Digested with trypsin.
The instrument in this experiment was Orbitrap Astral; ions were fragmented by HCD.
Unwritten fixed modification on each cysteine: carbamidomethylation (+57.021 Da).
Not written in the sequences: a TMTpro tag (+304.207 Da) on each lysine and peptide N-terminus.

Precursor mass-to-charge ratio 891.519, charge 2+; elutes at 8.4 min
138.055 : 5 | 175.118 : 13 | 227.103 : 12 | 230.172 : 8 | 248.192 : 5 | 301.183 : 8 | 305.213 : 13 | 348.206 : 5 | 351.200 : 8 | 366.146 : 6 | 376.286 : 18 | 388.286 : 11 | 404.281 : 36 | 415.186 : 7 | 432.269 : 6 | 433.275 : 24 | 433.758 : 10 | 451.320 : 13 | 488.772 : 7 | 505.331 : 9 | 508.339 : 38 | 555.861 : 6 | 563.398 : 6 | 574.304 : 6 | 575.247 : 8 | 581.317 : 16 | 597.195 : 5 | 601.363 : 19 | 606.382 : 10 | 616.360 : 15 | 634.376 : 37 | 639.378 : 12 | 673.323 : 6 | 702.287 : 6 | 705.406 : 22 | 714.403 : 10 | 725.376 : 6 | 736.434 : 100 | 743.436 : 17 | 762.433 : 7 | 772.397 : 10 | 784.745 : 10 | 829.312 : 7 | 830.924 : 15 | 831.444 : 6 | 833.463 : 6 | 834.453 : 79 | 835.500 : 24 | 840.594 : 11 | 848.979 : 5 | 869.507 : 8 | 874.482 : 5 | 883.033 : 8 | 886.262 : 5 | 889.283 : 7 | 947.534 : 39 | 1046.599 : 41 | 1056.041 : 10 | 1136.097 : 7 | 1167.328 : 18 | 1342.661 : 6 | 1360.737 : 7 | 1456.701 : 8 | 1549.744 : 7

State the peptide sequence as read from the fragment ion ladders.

The precursor sits at m/z 891.519 with charge 2+, so the neutral mass is 1781.023 Da.

y ladder (C-terminus first), start = water + proton (19.018):
y1 451.320: +432.302 = K(+304.21)
y2 508.339: +57.019 = G
y3 639.378: +131.039 = M
y4 736.434: +97.056 = P
y5 835.500: +99.066 = V
Step from the final y ion to the whole peptide (MH+): 946.53 = a stretch of undetermined residues

Take a proton (1.007) as the start and read the b series from the N-terminus:
b1 404.281: +403.274 = V with the terminal +304.21
b2 505.331: +101.050 = T
b3 634.376: +129.045 = E
b4 705.406: +71.030 = A
b5 834.453: +129.047 = E
b6 947.534: +113.081 = L/I
b7 1046.599: +99.065 = V

The matched sequence, VTEAEIVPMGK, has a theoretical mass of 1781.025 Da. The masses do not tell L from I, so that choice is not read from the ladders.

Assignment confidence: 99%
Labelled peaks: y4 (736.434); b5 (834.453); b7 (1046.599); b6 (947.534); y2 (508.339); b3 (634.376); b1 (404.281); y5 (835.500); b4 (705.406); a1 (376.286); b3-H2O (616.360); y1 (451.320); cleaved tag (305.213); y3 (639.378); a3 (606.382); b2 (505.331); y10-H2O (1360.737)